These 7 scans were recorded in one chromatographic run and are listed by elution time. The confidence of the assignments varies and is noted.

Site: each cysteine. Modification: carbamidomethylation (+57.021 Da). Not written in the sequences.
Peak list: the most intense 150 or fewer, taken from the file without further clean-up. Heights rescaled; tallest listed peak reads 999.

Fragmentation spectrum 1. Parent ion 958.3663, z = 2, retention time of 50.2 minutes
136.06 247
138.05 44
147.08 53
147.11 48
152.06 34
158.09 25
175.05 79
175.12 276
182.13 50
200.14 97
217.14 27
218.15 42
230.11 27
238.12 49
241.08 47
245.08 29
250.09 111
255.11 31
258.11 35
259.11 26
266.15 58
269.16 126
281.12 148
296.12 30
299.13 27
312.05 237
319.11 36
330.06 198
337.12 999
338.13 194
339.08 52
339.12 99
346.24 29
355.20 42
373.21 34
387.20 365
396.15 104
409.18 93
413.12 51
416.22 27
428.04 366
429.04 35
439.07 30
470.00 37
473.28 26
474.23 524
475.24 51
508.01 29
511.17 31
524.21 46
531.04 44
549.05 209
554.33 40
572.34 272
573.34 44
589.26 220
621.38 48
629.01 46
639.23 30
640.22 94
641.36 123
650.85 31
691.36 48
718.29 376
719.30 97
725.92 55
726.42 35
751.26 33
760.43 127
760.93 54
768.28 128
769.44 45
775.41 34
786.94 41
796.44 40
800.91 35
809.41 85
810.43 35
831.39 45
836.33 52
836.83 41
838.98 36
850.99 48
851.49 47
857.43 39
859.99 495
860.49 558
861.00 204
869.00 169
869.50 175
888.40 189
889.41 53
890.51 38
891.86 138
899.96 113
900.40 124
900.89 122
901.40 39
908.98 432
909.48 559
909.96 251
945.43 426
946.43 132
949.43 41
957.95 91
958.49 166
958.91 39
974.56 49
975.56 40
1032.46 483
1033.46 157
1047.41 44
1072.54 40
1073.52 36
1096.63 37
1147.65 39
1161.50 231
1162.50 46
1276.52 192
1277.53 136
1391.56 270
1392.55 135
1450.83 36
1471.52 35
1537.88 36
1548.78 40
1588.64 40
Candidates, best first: {"GATS[Phospho]QDDESGGIEDSPDR": "favoured", "GAT[Phospho]SQDDESGGIEDSPDR": "outside chance"}
The doubt is over which residue is modified.
What each peak is for the first candidate:
  158.09 y1-17
  175.12 y1
  230.11 b3
  299.13 b4-98
  387.20 y3
  474.23 y4
  475.24 y4+i
  589.26 y5
  718.29 y6
  719.30 y6+i
  831.39 y7
  888.40 y8
  889.41 y8+i
  945.43 y9
  946.43 y9+i
  1032.46 y10
  1033.46 y10+i
  1161.50 y11
  1162.50 y11+i
  1276.52 y12
  1277.53 y12+i
  1391.56 y13
  1392.55 y13+i
  1588.64 y15-98

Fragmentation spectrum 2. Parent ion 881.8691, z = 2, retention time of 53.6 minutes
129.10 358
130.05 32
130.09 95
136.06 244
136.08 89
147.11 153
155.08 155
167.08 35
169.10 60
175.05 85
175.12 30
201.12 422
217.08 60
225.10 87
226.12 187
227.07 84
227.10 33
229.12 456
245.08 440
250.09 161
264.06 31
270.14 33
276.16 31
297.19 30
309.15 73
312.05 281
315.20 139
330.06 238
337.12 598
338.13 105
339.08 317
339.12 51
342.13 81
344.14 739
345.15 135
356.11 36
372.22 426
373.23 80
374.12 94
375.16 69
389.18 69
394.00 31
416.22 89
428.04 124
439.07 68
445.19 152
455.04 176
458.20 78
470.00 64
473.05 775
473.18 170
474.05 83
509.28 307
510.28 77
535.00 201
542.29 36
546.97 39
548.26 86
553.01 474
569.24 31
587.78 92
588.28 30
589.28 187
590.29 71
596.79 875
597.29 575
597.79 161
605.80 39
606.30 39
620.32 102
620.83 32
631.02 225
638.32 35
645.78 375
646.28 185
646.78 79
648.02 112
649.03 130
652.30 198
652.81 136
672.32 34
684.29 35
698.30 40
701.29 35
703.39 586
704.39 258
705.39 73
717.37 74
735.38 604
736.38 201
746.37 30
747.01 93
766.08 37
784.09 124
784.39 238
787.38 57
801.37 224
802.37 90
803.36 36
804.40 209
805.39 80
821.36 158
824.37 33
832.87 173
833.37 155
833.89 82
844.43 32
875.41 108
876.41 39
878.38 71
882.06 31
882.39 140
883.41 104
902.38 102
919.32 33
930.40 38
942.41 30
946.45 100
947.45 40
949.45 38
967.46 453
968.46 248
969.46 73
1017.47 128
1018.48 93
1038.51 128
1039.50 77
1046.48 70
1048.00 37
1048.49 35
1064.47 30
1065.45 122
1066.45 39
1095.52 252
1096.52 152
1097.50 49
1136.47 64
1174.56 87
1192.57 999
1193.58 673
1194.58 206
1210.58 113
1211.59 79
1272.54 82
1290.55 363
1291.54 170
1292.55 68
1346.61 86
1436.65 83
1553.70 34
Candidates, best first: {"VEDEPGAYS[Phospho]PEHGPAK": "secure"}
Elemental formula: C73H108N19O30P; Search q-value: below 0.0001
What each peak is:
  129.10 y1-18
  130.09 y1-17
  136.08 immonium Y
  147.11 y1
  155.08 internal PG
  169.10 internal PA
  201.12 a2
  217.08 internal ED-28
  226.12 internal PGA
  227.07 internal ED-18
  227.10 internal EP
  229.12 b2
  245.08 internal ED
  297.19 y3-18
  315.20 y3
  342.13 internal DEP
  344.14 b3
  345.15 b3+i
  356.11 internal EDE-18
  372.22 y4
  373.23 y4+i
  374.12 internal EDE
  389.18 internal PGAY
  445.19 a4
  473.18 b4
  509.28 y5
  510.28 y5+i
  548.26 y11-98^2
  596.79 y12-98^2
  597.29 y12-98^2+i
  597.79 y12-98^2+2i
  638.32 y6
  645.78 y12^2
  646.28 y12^2+i
  646.78 y12^2+2i
  698.30 b7
  701.29 y13-18^2
  717.37 y7-18
  735.38 y7
  736.38 y7+i
  804.40 y8-98
  805.39 y8-98+i
  902.38 y8
  967.46 y9-98
  968.46 y9-98+i
  969.46 y9-98+2i
  1038.51 y10-98
  1039.50 y10-98+i
  1095.52 y11-98
  1096.52 y11-98+i
  1136.47 y10
  1192.57 y12-98
  1193.58 y12-98+i
  1194.58 y12-98+2i
  1272.54 y12-18
  1290.55 y12
  1291.54 y12+i
  1292.55 y12+2i
  1436.65 y14-98

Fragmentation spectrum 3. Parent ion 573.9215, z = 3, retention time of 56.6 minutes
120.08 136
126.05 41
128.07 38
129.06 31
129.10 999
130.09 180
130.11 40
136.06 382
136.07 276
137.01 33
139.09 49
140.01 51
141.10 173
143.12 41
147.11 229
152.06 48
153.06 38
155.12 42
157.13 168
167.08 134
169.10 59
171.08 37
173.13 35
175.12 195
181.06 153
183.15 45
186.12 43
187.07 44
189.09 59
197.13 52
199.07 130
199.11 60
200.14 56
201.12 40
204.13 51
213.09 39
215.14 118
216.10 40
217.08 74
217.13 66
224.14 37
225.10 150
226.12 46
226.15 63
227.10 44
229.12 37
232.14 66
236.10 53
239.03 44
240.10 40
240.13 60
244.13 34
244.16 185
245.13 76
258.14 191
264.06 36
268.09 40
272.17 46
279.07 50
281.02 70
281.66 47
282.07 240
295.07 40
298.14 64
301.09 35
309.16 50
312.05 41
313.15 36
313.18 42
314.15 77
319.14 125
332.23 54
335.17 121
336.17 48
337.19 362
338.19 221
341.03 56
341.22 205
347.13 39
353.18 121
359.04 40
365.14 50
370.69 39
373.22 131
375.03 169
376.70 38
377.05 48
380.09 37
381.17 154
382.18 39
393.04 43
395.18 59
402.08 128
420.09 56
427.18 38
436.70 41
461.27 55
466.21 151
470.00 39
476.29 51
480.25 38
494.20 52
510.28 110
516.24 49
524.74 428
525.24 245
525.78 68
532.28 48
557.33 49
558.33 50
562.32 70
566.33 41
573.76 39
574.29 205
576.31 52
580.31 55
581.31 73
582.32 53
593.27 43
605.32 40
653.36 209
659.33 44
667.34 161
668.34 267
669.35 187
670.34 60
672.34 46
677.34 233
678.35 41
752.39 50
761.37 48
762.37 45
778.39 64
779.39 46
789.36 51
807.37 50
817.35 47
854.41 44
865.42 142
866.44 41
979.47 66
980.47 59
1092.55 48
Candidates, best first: {"ESS[Phospho]PFINSTDTEKGK": "probable", "ES[Phospho]SPFINSTDTEKGK": "outside chance"}
The doubt is over which residue is modified.
Elemental formula: C69H111N18O31P; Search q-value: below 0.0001
What each peak is for the first candidate:
  120.08 immonium F
  129.10 y1-18
  130.09 y1-17
  130.11 y1-18+i
  147.11 y1
  186.12 y2-18
  189.09 a2
  199.07 b2-18
  204.13 y2
  217.08 b2
  281.66 y5^2
  332.23 y3
  461.27 y4
  562.32 y5
  659.33 y6-18
  677.34 y6
  678.35 y6+i
  761.37 y7-17
  762.37 y7-17+i
  778.39 y7
  865.42 y8
  979.47 y9
  980.47 y9+i
  1092.55 y10

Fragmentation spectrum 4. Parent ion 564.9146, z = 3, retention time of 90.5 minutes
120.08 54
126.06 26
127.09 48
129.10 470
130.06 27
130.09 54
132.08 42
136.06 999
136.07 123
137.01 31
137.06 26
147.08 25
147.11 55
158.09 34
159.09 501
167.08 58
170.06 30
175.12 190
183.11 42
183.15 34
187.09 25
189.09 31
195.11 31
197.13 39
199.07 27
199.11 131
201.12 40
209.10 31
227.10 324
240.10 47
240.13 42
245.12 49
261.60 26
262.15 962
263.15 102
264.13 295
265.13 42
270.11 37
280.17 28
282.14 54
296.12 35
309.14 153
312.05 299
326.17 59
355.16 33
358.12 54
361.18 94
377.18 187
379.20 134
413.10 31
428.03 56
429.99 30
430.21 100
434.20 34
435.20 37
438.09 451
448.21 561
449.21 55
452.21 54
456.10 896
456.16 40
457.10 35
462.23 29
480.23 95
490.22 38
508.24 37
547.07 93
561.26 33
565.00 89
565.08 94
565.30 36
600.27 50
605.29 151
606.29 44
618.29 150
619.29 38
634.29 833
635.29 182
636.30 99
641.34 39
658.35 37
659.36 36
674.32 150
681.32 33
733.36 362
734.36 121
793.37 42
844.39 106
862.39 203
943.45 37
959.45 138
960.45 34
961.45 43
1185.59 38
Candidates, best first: {"STS[Phospho]PPPSPEVWADSR": "probable", "STSPPPS[Phospho]PEVWADSR": "outside chance"}
The doubt is over which residue is modified.
Elemental formula: C70H106N19O28P; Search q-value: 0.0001
What each peak is for the first candidate:
  158.09 y1-17
  159.09 immonium W
  175.12 y1
  189.09 b2
  195.11 internal PP
  199.11 internal PE-28
  227.10 internal PE
  245.12 y2-17
  262.15 y2
  263.15 y2+i
  264.13 internal PPS-18
  265.13 internal PPS-18+i
  282.14 internal PPS
  309.14 y5-17^2
  326.17 internal PEV
  355.16 b4-98
  377.18 y3
  379.20 internal PPPS
  430.21 y4-18
  448.21 y4
  452.21 b5-98
  480.23 y8^2
  508.24 internal PPSPE
  605.29 internal PPPSPE
  606.29 internal PPPSPE+i
  634.29 y5
  635.29 y5+i
  636.30 y5+2i
  733.36 y6
  734.36 y6+i
  844.39 y7-18
  862.39 y7
  959.45 y8
  960.45 y8+i

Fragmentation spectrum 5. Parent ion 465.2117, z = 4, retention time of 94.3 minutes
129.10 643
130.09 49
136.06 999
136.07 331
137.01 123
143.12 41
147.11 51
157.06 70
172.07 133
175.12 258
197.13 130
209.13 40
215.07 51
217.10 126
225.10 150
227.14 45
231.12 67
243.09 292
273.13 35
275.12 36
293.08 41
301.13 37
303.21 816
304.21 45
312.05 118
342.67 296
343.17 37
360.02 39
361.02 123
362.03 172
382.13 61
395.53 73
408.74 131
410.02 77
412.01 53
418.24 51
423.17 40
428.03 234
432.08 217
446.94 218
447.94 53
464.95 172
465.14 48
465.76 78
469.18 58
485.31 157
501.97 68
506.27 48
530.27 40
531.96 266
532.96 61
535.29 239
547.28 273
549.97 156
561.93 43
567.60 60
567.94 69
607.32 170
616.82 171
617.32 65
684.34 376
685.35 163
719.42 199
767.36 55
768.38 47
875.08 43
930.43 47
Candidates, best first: {"SS[Phospho]FSHYSGLKHEDKR": "uncertain", "S[Phospho]SFSHYSGLKHEDKR": "outside chance", "SSFS[Phospho]HYSGLKHEDKR": "outside chance"}
The doubt is over which residue is modified.
What each peak is for the first candidate:
  136.07 immonium Y
  157.06 b2-98
  175.12 y1
  303.21 y2
  304.21 y2+i
  342.67 y5^2
  343.17 y5^2+i
  382.13 internal HED
  418.24 y3
  535.29 y9^2
  547.28 y4
  616.82 y10^2
  617.32 y10^2+i
  684.34 y5
  685.35 y5+i

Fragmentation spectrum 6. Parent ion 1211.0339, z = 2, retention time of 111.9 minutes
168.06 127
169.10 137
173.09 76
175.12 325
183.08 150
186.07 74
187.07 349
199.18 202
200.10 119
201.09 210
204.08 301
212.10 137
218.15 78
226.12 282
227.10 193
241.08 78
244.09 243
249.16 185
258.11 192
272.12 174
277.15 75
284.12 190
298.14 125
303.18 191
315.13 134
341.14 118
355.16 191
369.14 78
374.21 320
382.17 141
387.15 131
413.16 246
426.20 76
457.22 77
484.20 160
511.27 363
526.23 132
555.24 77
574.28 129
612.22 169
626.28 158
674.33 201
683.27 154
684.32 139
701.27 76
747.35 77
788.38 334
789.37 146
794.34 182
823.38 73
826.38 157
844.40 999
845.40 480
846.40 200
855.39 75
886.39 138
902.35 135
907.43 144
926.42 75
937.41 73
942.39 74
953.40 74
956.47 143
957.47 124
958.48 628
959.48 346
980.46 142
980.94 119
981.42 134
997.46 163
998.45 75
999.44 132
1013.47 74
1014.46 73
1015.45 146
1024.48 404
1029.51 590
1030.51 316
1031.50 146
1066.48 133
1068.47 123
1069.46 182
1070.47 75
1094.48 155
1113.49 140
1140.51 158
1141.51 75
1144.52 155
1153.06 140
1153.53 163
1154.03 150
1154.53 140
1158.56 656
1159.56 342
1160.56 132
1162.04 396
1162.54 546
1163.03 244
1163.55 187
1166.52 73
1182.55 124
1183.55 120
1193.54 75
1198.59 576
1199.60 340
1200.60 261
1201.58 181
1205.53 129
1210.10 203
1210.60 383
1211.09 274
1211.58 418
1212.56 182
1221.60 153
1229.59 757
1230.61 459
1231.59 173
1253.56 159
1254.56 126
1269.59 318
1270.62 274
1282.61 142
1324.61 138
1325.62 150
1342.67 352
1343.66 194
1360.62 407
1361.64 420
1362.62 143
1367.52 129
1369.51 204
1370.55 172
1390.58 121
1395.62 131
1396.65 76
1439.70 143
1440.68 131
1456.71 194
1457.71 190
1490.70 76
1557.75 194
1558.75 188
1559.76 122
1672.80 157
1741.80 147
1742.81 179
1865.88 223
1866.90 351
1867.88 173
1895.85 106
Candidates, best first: {"LYSSMS[Phospho]DTNLAEAGLNYHAQR": "uncertain", "LYSS[Phospho]MSDTNLAEAGLNYHAQR": "outside chance", "LYS[Phospho]SMSDTNLAEAGLNYHAQR": "outside chance"}
The doubt is over which residue is modified.
What each peak is for the first candidate:
  175.12 y1
  249.16 a2
  258.11 internal EAG
  272.12 internal AEA
  277.15 b2
  303.18 y2
  374.21 y3
  511.27 y4
  674.33 y5
  788.38 y6
  789.37 y6+i
  958.48 y8
  959.48 y8+i
  980.46 y18-98^2
  1029.51 y9
  1030.51 y9+i
  1094.48 b10-98
  1158.56 y10
  1159.56 y10+i
  1160.56 y10+2i
  1162.04 precursor-98^2
  1162.54 precursor-98^2+i
  1229.59 y11
  1230.61 y11+i
  1342.67 y12
  1343.66 y12+i
  1439.70 y13-17
  1456.71 y13
  1457.71 y13+i
  1557.75 y14
  1558.75 y14+i
  1559.76 y14+2i
  1672.80 y15
  1741.80 y16-98
  1742.81 y16-98+i

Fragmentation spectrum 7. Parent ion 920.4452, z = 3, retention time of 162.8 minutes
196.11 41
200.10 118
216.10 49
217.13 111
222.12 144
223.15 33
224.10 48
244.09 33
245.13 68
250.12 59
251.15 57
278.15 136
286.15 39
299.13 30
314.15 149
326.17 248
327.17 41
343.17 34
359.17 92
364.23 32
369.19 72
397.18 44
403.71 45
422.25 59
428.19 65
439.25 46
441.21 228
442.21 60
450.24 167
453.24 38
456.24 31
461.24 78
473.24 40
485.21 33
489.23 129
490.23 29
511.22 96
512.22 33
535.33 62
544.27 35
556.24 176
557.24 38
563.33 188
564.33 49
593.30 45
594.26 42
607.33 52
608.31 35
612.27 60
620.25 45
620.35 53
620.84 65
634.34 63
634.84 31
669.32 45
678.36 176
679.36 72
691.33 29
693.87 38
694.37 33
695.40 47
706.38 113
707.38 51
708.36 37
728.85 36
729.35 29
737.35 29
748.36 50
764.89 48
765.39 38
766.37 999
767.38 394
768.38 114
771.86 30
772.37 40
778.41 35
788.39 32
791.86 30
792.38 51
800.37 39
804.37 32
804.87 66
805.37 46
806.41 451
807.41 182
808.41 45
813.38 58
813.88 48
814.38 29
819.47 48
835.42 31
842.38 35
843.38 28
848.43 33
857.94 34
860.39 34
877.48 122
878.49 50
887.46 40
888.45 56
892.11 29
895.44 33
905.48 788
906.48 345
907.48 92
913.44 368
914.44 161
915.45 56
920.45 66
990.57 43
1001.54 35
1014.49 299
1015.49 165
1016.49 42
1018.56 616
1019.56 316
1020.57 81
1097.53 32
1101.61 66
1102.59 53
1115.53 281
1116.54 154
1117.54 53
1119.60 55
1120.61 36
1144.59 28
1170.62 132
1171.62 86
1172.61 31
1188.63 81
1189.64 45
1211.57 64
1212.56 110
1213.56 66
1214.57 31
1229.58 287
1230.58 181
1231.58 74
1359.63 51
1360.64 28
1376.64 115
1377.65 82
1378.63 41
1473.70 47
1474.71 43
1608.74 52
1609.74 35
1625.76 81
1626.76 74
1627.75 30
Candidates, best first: {"AQLHLDQVLTS[Phospho]PFNTTFPLDYMK": "uncertain", "AQIHLDQVITS[Phospho]PFNTTFPLDYMK": "uncertain"}
Leucine and isoleucine cannot be told apart here.
What each peak is for the first candidate:
  200.10 b2
  216.10 internal NT
  217.13 internal PF-28
  223.15 internal LH-28
  244.09 internal DQ
  245.13 internal PF
  251.15 internal LH
  278.15 y2
  326.17 internal PLD
  327.17 internal PLD+i
  359.17 internal PFN
  364.23 internal LHL
  403.71 b7^2
  422.25 a4
  441.21 y3
  450.24 b4
  453.24 b8^2
  456.24 internal LDQV
  473.24 internal FPLD
  489.23 internal PLDY
  490.23 internal PLDY+i
  535.33 a5
  556.24 y4
  557.24 y4+i
  563.33 b5
  564.33 b5+i
  669.32 y5
  678.36 b6
  679.36 b6+i
  728.85 y12-17^2
  729.35 y12-17^2+i
  737.35 y12^2
  748.36 y6-18
  766.37 y6
  767.38 y6+i
  768.38 y6+2i
  771.86 y13-98^2
  772.37 y13-98^2+i
  806.41 b7
  807.41 b7+i
  877.48 a8
  878.49 a8+i
  887.46 b8-18
  888.45 b8-17
  905.48 b8
  906.48 b8+i
  907.48 b8+2i
  913.44 y7
  914.44 y7+i
  915.45 y7+2i
  1001.54 b9-17
  1014.49 y8
  1015.49 y8+i
  1016.49 y8+2i
  1018.56 b9
  1019.56 b9+i
  1020.57 b9+2i
  1097.53 y9-18
  1101.61 b10-18
  1102.59 b10-17
  1115.53 y9
  1116.54 y9+i
  1117.54 y9+2i
  1119.60 b10
  1120.61 b10+i
  1188.63 b11-98
  1189.64 b11-98+i
  1211.57 y10-18
  1212.56 y10-17
  1213.56 y10-17+i
  1214.57 y10-17+2i
  1229.58 y10
  1230.58 y10+i
  1231.58 y10+2i
  1359.63 y11-17
  1360.64 y11-17+i
  1376.64 y11
  1377.65 y11+i
  1473.70 y12
  1474.71 y12+i

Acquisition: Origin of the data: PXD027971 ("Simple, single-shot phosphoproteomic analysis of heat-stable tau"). The study's record names Macaca mulatta and Rattus norvegicus. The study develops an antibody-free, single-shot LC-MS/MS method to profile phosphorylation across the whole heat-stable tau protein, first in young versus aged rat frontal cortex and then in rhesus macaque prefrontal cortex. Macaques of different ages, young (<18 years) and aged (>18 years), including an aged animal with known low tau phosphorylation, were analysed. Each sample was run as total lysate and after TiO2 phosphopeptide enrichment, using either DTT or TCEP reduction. Sample details: material: dorsolateral prefrontal cortex; time: 25.3 years of age; age group: aged; extract: heat-stable fraction, TiO2 phosphopeptide enrichment. Protease: trypsin. Data were collected on Q Exactive.